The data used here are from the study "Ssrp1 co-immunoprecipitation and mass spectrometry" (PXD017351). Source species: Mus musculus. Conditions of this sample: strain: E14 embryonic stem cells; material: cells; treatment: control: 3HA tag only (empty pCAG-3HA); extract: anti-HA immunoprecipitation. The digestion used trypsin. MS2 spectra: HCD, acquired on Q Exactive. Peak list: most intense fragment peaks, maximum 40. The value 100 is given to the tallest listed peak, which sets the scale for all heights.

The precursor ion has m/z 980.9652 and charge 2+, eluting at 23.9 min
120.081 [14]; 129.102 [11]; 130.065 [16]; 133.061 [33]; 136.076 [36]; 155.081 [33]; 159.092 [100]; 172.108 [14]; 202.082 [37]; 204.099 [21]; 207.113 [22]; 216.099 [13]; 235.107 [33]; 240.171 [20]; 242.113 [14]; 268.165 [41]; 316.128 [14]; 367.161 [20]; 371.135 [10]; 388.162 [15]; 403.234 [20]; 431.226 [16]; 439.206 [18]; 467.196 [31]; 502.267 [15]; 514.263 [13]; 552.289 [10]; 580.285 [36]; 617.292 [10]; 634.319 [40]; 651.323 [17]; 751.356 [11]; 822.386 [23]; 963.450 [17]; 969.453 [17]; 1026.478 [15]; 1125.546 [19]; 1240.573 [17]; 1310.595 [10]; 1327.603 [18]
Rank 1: TNNHIGGGAFGVDSPGLYAN [99%]
Formula: C85H125N25O29
Error: +4.3 ppm
Matched intensity: 63%
Taxon: Mus musculus
Precursor neutral mass: 1959.916 Da
Cleavage: one end was not made by the enzyme
Assignments:
* 120.081 = imm(F)
* 133.061 = y1+
* 136.076 = imm(Y)
* 155.081 = int(PG)
* 204.099 = y2+
* 207.113 = int(YA-CO)
* 216.099 = b2+
* 235.107 = int(YA)
* 242.113 = int(SPG)
* 268.165 = int(PGL)
* 367.161 = y3+
* 439.206 = a4+
* 467.196 = b4+
* 502.267 = int(PGLYA)
* 552.289 = a5+
* 580.285 = b5+
* 617.292 = y6-NH3+
* 634.319 = y6+
* 751.356 = b8+
* 822.386 = b9+
* 969.453 = b10+
* 1026.478 = b11+
* 1125.546 = b12+
* 1240.573 = b13+
* 1327.603 = b14+